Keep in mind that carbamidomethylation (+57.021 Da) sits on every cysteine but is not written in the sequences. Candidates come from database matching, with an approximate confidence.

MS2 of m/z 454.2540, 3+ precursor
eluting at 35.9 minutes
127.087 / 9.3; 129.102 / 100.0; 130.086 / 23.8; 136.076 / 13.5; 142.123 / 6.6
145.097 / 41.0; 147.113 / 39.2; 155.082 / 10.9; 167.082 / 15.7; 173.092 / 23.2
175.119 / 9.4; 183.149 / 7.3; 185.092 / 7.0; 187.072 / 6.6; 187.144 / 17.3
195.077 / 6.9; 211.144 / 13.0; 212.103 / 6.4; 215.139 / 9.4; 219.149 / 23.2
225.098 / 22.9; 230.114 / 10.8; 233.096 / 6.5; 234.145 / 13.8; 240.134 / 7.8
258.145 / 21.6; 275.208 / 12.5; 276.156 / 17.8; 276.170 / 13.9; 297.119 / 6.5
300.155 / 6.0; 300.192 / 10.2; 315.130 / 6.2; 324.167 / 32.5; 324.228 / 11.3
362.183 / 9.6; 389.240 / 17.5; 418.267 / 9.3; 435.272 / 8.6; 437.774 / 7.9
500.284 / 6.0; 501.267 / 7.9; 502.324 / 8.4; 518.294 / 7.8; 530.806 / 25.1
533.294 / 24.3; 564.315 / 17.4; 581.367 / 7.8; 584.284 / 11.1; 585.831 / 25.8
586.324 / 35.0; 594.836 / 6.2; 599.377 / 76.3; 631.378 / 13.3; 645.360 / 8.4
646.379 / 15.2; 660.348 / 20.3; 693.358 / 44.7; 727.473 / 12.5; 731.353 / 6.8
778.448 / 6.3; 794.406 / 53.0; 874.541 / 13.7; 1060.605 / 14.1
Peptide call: ATQGEFKPLLEK (prob. 99%)
Mods: none | Chemical formula: C62H101N15O19 | Intensity explained: 57% | Cleavages seen: 10 of 11 | Source protein: Alanine--tRNA ligase (alaS, A0AA86AMV1) | Residues: 432-443 | Organism: Sulfurospirillum multivorans | Precursor neutral mass: 1359.740 Da | Stretches of unproven order: G4-E5
Fragment ions: y(1)-H2O 129.102; y(1)-NH3 130.086; a(2) 145.097; y(1) 147.113; b(2)-H2O 155.082; b(2) 173.092; internal-PL-CO 183.149; internal-GE 187.072; internal-PL 211.144; internal-TQ-H2O 212.103; internal-TQ 230.114; y(2)-H2O 258.145; y(2) 276.156; internal-FK 276.170; internal-QGE-H2O 297.119; y(5)^2 300.192; internal-QGE 315.130; internal-PLL 324.228; y(3) 389.240; y(7)^2 437.774; y(4) 502.324; y(9)^2 530.806; y(5)-H2O 581.367; y(10)-H2O^2 585.831; y(10)-NH3^2 586.324; y(10)^2 594.836; y(5) 599.377; y(11)^2 645.360; y(6) 727.473; y(7) 874.541; y(9) 1060.605
Likely co-fragmented peptide: SHVPYFLQDKK/3 at m/z 454.58, with b(2) 225.098; y(2) 275.208; b(3) 324.167; y(4) 518.294; b(5) 584.284; y(5) 631.378; b(6) 731.353; y(6) 778.448

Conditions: Organisms in this study: Sulfurospirillum multivorans and Sulfurospirillum cavolei NBRC 109482. The sample: material: cells; extract: crude extract, short SDS gel cleanup. Proteins were cut into peptides with trypsin. The instrument was Orbitrap Fusion, and the fragmentation method was HCD.